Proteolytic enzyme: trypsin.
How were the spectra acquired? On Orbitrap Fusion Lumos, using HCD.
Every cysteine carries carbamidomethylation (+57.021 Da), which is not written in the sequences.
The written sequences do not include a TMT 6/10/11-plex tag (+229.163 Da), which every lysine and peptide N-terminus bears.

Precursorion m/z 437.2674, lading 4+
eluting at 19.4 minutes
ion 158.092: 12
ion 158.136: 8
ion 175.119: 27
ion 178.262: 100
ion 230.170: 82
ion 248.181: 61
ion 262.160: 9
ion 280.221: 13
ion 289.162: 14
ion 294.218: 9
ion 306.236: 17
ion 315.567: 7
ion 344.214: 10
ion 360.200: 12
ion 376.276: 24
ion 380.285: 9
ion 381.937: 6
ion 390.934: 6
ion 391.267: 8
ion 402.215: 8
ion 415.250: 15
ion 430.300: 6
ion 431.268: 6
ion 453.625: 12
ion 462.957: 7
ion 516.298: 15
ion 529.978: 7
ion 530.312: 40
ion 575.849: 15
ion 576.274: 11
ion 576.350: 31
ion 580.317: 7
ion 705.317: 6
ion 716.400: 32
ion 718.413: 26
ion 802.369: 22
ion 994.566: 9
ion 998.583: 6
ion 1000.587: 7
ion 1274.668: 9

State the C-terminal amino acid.
It is arginine (R).

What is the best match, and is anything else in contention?
KKPESEQGR [0.99]

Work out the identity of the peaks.
y1-NH3 at 158.092 | y1 at 175.119 | whole tag at 230.170 | b1^2 at 294.218 | b2^3 at 315.567 | y3 at 360.200 | b4^3 at 390.934 | b4^3 M+1 at 391.267 | b6^3 at 462.957 | y5 at 576.274 | y8^2 at 580.317 | y6 at 705.317 | y7 at 802.369